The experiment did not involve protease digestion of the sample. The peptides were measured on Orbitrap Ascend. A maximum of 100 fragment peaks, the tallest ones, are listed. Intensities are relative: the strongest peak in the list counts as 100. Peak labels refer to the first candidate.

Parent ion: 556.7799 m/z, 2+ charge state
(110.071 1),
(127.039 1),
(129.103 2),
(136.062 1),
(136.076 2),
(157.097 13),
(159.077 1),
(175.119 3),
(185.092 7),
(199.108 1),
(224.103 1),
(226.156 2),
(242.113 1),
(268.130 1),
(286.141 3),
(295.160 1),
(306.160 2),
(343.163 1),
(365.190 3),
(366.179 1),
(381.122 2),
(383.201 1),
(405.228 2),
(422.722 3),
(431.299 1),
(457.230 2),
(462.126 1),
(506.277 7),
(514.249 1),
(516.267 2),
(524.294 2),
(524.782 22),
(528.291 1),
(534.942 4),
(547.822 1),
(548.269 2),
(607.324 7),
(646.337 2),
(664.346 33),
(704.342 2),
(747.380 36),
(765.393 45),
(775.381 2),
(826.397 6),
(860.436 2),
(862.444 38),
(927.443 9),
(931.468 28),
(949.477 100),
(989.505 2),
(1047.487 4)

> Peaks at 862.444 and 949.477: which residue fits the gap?
The interval measures 87.033 and matches serine (S), residue mass 87.032.

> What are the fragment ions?
y8 (949.477), y6 (765.393), y7 (862.444), y6-18 (747.380), b8 (931.468), immonium Y (136.076), y2 (295.160)

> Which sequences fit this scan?
YSPELLDLY
Match probability: 85%

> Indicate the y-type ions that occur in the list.
y2, y6, y7 and y8.

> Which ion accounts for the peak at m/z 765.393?
The ion observed at m/z 765.393 is y6. It represents the last 6 residues (ELLDLY), charge 1+.

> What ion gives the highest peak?
The ion y8 gives the peak at m/z 949.477; it corresponds to the last 8 residues (SPELLDLY), charge 1+.

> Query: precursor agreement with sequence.
m/z calculated: 556.7791. Resulting error: +1.4 ppm.